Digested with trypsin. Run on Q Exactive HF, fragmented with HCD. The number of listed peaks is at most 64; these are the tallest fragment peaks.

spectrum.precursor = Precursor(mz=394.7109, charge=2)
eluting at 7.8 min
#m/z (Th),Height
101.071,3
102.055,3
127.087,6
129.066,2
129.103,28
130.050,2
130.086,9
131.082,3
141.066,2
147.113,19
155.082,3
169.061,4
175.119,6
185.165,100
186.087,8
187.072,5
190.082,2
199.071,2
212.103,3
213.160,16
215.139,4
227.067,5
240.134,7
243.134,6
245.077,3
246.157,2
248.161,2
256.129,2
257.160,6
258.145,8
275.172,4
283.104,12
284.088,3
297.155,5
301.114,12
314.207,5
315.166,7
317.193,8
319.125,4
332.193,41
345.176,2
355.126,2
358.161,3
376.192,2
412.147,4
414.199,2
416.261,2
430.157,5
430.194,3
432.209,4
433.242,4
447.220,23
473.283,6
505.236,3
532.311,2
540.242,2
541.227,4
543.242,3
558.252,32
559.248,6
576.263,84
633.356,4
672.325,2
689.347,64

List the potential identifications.
VLEDGQK, probability 0.99

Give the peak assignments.
185.165 a2 | 576.263 y5 | 689.347 y6 | 332.193 y3 | 558.252 y5-H2O | 129.103 y1-H2O | 447.220 y4 | 147.113 y1 | 213.160 b2 | 301.114 internal-DGQ | 130.086 y1-NH3 | 258.145 y2-NH3 | 186.087 internal-GQ | 315.166 y3-NH3 | 243.134 internal-LE | 257.160 y2-H2O | 314.207 a3 | 227.067 internal-ED-H2O | 430.157 internal-EDGQ | 215.139 internal-LE-CO | 275.172 y2 | 101.071 imm. Q | 430.194 y4-NH3 | 102.055 imm. E | 245.077 internal-ED | 358.161 internal-LED | 672.325 y6-NH3 | 345.176 y6++
Likely interfering peptide: EGEGVAAR, 2+, precursor 394.70. Ions: 175.119 y1 | 187.072 b2 | 246.157 y2 | 317.193 y3 | 416.261 y4 | 473.283 y5 | 543.242 b6